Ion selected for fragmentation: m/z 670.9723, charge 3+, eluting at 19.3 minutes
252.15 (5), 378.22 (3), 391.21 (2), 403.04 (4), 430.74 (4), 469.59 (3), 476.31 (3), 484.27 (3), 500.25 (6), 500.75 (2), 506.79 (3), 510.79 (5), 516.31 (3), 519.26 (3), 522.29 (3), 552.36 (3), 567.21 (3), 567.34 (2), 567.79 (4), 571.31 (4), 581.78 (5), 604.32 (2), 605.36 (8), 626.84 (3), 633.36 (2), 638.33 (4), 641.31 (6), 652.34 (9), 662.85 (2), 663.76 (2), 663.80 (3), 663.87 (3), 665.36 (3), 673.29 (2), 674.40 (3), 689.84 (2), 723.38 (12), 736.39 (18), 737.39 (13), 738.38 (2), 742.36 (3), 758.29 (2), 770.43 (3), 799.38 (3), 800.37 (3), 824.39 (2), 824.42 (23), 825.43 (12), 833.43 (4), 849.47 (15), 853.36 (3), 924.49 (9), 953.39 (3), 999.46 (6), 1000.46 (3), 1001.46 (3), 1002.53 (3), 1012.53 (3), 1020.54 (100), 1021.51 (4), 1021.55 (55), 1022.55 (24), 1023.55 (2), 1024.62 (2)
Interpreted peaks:
y4	476.31
y5	605.36
y6	736.39
y7	849.47
y8	1012.53
y8^2+	506.79
y9^2+	571.31
b2	252.15
b5	641.31
b6	742.36
b7	799.38
b9	999.46
b9^2+	500.25
b10^2+	581.78
b11^2+	638.33
b9 M+1	1000.46
Possible identities:
1. NHM(+15.99)IETGAEYIMELTDK | 99%
PTMs: oxidation on M3
Formula: C85H135N21O31S2
Calculated mass: 2009.9074 Da
Mass error: -6.1 ppm
Bond coverage: 10 of 16
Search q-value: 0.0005
Precursor neutral mass: 2009.895 Da
Order not shown by the fragments: N1-H2, M3-E5, L14-K17

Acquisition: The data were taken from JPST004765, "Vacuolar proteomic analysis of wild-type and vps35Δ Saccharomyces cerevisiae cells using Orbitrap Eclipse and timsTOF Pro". The material is from Saccharomyces cerevisiae. Proteins were proteolysed with trypsin. MS2 resolution: low (0.5 m/z tolerance).